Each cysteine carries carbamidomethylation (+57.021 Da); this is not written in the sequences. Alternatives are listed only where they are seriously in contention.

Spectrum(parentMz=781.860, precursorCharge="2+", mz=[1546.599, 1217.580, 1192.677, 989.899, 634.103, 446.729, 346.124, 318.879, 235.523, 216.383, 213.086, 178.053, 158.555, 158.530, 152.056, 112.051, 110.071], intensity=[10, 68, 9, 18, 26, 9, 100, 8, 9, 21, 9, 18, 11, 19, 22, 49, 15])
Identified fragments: 346.12 y3 +PDD | 1217.58 b11
Proposed peptides:
#1 AM[+15.9949]SQNLRGELTPDD (confidence 0.60)
Observed mass: 1561.705 Da

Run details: Taxonomy: Escherichia coli. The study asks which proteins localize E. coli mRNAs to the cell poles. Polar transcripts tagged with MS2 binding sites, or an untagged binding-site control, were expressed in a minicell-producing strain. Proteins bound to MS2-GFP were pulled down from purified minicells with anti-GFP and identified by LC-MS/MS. Protein digestion was performed with trypsin. Spectra were acquired on Q Exactive Plus. Where isotope peaks gave a fragment's charge, it was converted to its singly charged m/z.